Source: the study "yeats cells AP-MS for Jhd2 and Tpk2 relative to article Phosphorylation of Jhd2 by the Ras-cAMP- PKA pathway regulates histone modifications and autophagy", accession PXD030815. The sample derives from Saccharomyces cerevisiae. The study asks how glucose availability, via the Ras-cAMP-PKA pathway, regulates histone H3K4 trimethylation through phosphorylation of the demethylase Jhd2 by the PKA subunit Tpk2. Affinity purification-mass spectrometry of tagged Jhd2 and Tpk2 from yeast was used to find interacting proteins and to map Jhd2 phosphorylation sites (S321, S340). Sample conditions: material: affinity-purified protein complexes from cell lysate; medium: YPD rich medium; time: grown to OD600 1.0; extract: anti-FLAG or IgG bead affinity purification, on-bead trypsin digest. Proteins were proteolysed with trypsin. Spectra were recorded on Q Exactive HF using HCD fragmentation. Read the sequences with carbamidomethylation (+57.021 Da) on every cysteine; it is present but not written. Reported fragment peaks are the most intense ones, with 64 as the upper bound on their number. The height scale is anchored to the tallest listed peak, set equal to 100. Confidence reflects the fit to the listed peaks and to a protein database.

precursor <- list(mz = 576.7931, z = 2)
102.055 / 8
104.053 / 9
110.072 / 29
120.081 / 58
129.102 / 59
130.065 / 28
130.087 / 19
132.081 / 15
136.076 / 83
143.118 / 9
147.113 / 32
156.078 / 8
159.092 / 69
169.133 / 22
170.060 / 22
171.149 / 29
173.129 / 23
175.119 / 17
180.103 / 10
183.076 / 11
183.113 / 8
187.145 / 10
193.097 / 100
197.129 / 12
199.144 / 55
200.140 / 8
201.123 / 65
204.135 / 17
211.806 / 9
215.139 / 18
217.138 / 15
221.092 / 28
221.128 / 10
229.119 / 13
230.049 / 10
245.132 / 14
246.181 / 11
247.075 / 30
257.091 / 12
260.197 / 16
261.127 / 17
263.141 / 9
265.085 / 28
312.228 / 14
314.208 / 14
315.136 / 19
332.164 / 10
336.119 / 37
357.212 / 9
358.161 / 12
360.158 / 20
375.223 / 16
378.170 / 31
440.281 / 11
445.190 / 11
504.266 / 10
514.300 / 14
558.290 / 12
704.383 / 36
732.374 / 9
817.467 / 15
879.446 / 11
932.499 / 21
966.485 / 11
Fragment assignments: 147.113 [y1 +K], 260.197 [y2 +L], 375.223 [y3 +D], 504.266 [y4 +E], 704.383 [y6 +SI], 817.467 [y7 +L], 932.499 [y8 +D], 221.092 [b2 +GY], 336.119 [b3 +D], 129.102 [y1-H2O], 130.087 [y1-NH3], 357.212 [y3-H2O], 193.097 [a2], 314.208 [int LSI], 358.161 [int IED], 445.190 [int SIED], 102.055 [imm(E)], 136.076 [imm(Y)]
Leading candidate: GYDLSIEDLK (very high)
Mods: none
Precursor mass error: +0.5 ppm
Backbone bonds with an ion: 7 of 9
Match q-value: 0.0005
From protein: Transketolase 1 (TKL1, P23254)
Residues: 82-91
Organism: Saccharomyces cerevisiae
Neutral mass: 1151.572 Da
Residues the ladder does not order: G1-Y2, S5-I6